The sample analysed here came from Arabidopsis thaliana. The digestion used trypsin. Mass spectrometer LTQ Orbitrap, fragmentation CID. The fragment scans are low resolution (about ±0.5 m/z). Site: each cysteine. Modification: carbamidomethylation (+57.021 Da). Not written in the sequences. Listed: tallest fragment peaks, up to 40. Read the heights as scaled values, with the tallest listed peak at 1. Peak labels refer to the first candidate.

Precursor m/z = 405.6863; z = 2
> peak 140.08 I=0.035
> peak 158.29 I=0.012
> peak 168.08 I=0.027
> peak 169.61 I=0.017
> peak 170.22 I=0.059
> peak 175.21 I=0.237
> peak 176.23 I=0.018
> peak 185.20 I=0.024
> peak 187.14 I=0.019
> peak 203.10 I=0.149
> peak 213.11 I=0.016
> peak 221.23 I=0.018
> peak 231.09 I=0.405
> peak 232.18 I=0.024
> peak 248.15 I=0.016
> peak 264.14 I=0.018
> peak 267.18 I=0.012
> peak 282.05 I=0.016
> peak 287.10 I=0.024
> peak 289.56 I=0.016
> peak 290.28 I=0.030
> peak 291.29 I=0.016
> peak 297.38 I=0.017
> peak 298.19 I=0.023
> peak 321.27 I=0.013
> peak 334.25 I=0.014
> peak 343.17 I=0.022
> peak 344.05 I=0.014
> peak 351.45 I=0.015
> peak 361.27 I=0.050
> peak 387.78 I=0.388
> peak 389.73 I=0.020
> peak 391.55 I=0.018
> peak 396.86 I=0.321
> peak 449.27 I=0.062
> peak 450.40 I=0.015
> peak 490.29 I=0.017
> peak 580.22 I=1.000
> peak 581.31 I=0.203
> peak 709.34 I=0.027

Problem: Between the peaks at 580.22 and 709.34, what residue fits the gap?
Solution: With a residue mass of 129.04, glutamate (E) matches the gap of 129.12.

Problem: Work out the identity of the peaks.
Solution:
203.10 a2
231.09 b2
396.86 parent-H2O²⁺
449.27 y4
450.40 y4 iso1
580.22 y5
581.31 y5 iso1
709.34 y6

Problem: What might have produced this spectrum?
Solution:
1. TEMQSSK: strong, 95%

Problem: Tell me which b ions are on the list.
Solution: b2.

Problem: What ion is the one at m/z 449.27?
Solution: m/z 449.27 is labelled y4, which refers to the last 4 residues (QSSK), charge 1+.